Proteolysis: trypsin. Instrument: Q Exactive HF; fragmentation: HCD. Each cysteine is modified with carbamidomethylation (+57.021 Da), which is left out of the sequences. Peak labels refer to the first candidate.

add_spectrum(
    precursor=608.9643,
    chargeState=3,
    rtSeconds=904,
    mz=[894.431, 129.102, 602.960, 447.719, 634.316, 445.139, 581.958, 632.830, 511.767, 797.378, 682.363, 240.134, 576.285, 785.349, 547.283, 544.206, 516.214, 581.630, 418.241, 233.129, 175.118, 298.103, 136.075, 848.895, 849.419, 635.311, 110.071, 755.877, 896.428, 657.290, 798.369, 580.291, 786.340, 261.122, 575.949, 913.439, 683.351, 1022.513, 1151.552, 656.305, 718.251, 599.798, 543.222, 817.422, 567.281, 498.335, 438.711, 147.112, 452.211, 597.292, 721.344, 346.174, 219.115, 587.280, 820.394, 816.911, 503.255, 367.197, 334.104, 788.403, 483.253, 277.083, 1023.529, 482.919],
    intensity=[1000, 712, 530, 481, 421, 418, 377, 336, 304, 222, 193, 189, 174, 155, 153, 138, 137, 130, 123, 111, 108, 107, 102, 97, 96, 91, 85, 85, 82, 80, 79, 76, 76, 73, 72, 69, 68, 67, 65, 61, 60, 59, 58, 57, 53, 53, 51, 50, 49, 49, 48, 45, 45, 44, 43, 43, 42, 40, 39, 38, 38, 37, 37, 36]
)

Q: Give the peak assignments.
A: y1 175.118, y4 418.241, y5 547.283, y6 634.316, y7 797.378, y8 894.431, y8^2 447.719, y9^2 511.767, y10^2 576.285, y11^2 632.830, y12^2 682.363, y13^2 755.877, y14^2 820.394, y8-H2O^2 438.711, y9-NH3^2 503.255, y10-H2O^2 567.281, y14-CH4SO^2 788.403, b3-NH3 298.103, b4-NH3 445.139, b5-H2O 543.222, b5-NH3 544.206, b6-H2O 656.305, b6-NH3 657.290, b7-H2O 785.349, b7-NH3 786.340, b8-H2O 913.439, b10-H2O^2 587.280, parent-H2O^3 602.960, int(PY-CO) 233.129, int(PY) 261.122, int(EM[+15.9949]) 277.083, int(GEM[+15.9949]) 334.104, imm Y 136.075

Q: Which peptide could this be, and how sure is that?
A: QGEM[+15.9949]VLEKPYSEATAR 0.99

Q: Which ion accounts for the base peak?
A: That's y8 at m/z 894.431, in other words the last 8 residues (PYSEATAR), charge 1+.